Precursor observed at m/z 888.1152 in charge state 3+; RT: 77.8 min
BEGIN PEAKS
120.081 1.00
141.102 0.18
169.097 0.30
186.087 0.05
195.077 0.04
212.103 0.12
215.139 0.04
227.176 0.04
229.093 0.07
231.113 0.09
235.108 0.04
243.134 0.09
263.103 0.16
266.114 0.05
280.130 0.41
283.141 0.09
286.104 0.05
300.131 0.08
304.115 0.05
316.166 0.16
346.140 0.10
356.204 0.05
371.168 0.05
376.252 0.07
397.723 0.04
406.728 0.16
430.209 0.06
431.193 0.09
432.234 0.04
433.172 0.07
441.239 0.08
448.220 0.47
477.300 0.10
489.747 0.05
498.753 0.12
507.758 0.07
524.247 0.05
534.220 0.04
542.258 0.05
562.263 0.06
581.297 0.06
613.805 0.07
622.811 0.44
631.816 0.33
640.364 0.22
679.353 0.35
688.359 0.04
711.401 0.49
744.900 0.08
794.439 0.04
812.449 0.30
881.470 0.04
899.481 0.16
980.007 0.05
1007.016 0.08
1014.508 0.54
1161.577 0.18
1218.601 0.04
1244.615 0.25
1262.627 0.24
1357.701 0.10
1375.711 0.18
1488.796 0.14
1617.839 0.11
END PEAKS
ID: [TMTpro]-ATYATSDFTLLELNNAANPAFN (confidence 99%)
PTMs: a TMTpro tag on the N-terminus | Theoretical neutral mass: 2661.3247 Da | Share of listed intensity explained: 72% | Source protein: Protease 1 (P15636) | Residues the ladder does not order: L13-A17, P19-A20, F21-N22
Marked peaks: 120.081: imm. F, 1014.508: b7, 711.401: b4, 448.220: y4, 280.130: y2, 169.097: internal PA, 812.449: b5, 1244.615: b9-18, 1262.627: b9, 640.364: b3, 1161.577: b8, 141.102: internal PA-28, 1375.711: b10, 899.481: b6, 263.103: y2-17, 316.166: internal PAF, 1488.796: b11, 212.103: internal NP, 1617.839: b12, 477.300: b2, 1357.701: b10-18, 283.141: internal ANP, 431.193: y4-17, 243.134: internal LE, 300.131: internal NNA, 376.252: b1, 229.093: internal NN, 562.263: y5, 430.209: y4-18, 371.168: internal NNAA, 304.115: internal TSD, 186.087: internal NA, 286.104: internal TSD-18, 215.139: internal TL, 794.439: b5-18, 881.470: b6-18, 235.108: internal YA, 227.176: internal LL

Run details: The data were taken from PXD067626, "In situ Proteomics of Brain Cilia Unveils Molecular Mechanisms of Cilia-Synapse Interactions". Organism: Mus musculus. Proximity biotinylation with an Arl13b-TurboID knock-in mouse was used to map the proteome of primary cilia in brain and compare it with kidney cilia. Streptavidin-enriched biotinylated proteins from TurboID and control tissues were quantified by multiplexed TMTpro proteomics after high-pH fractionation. Sample conditions: extract: streptavidin-enriched biotinylated proteins. Cleavage enzyme: trypsin. Frag. method: HCD.